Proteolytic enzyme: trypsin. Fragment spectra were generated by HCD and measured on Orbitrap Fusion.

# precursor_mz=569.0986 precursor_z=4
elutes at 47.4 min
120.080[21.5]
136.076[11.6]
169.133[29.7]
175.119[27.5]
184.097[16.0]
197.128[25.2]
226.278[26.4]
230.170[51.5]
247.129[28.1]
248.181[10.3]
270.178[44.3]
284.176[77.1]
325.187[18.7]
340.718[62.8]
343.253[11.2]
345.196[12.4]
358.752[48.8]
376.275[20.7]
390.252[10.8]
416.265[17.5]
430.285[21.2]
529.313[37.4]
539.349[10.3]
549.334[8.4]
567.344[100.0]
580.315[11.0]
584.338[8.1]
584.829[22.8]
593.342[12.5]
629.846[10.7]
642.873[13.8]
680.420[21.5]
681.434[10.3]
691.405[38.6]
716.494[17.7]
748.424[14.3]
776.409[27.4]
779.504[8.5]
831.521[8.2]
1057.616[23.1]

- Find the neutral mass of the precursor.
  The value is 2272.365 Da, the product of (m/z − 1.00728) and 4.

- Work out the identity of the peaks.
  175.119 y1+; 716.494 y4+; 358.752 y4++; 831.521 y5+; 416.265 y5++; 1057.616 y7+; 529.313 y7++; 593.342 y8++; 642.873 y9++; 691.405 y10++; 343.253 b1+; 430.285 b2+; 567.344 b3+; 284.176 b3++; 680.420 b4+; 340.718 b4++; 779.504 b5+; 390.252 b5++; 584.338 y8-H2O++; 584.829 y8-NH3++; 549.334 b3-H2O+; 539.349 a3+; 169.133 int(PV-CO); 197.128 int(PV); 325.187 int(PVQ); 230.170 intact tag

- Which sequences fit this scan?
  [+229.1629]-ISHLVLPVQPEN[+0.9840]ALK[+229.1629]R (confidence 0.99)

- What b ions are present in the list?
  b1, b2, b3, b4 and b5.

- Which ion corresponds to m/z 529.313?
  m/z 529.313 corresponds to y7++, i.e. the last 7 residues (PENALKR), charge 2+.

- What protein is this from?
  Torsin-1A-interacting protein 1 (TOR1AIP1, Q5JTV8), residues 564 to 579.

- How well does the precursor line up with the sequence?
  The mass error is -0.9 ppm, as the calculated m/z is 569.0991.